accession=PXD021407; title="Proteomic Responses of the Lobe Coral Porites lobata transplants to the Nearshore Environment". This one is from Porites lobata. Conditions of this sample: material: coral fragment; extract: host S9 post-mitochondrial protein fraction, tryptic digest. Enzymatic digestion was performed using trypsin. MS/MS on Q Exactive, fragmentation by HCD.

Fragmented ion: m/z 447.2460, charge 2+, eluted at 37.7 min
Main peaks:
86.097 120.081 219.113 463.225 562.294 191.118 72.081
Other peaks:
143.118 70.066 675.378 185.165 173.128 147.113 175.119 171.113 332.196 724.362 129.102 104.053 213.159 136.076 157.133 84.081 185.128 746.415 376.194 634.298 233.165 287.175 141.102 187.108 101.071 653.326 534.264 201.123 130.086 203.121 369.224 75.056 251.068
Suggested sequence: FAIVSSNR
Confidence: confident, 99%
Next best: nothing close
Modifications: none
Formula: C39H64N12O12
Theoretical neutral mass: 892.4767 Da
Precursor error: +0.9 ppm
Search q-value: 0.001
Neutral mass: 892.477 Da
Residues the ladder does not order: S6-N7
Peak assignments: 175.12 y1+ +R; 376.19 y3+ +SN; 463.23 y4+ +S; 562.29 y5+ +V; 675.38 y6+ +I; 746.42 y7+ +A; 219.11 b2+ +FA; 332.20 b3+ +I; 191.12 a2+; 157.13 internal-AI-CO; 185.13 internal-AI; 185.17 internal-IV-CO; 187.11 internal-VS; 213.16 internal-IV; 72.08 imm(V); 86.10 imm(L/I); 120.08 imm(F)